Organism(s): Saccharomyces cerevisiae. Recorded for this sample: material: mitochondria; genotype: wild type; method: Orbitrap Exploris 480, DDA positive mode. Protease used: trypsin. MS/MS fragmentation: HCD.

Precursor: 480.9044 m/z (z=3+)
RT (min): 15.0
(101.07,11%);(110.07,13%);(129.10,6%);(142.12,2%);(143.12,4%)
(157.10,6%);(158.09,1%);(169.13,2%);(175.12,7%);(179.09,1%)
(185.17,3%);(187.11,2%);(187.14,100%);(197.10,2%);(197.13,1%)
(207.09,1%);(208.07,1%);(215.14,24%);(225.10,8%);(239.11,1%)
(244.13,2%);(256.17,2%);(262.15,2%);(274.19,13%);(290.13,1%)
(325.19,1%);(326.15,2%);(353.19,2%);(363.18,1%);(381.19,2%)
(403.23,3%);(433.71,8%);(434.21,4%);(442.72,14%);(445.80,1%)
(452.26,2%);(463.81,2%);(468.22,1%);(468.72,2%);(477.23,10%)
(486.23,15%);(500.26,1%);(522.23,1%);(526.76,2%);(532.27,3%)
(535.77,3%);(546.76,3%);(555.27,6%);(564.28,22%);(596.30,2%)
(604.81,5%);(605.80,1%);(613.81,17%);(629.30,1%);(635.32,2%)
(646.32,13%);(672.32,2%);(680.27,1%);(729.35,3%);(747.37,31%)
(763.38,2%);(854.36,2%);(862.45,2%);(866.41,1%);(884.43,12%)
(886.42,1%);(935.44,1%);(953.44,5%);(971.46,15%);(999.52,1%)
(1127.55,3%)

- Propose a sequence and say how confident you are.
  1) PSEQHVQIMESR 99%

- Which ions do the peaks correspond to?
  y1+ (175.12), y2+ (262.15), y4+ (522.23), y5+ (635.32), y6+ (763.38), y7+ (862.45), y8+ (999.52), y8++ (500.26), y9+ (1127.55), y9++ (564.28), y11++ (672.32), b5++ (290.13), y1-NH3+ (158.09), y9-H2O++ (555.27), a2+ (157.10), Q immonium (101.07), H immonium (110.07)

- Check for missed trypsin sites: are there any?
  Zero missed sites.

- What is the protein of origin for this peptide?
  Large ribosomal subunit protein mL58 (MRPL20, P22354), residues 155 to 166.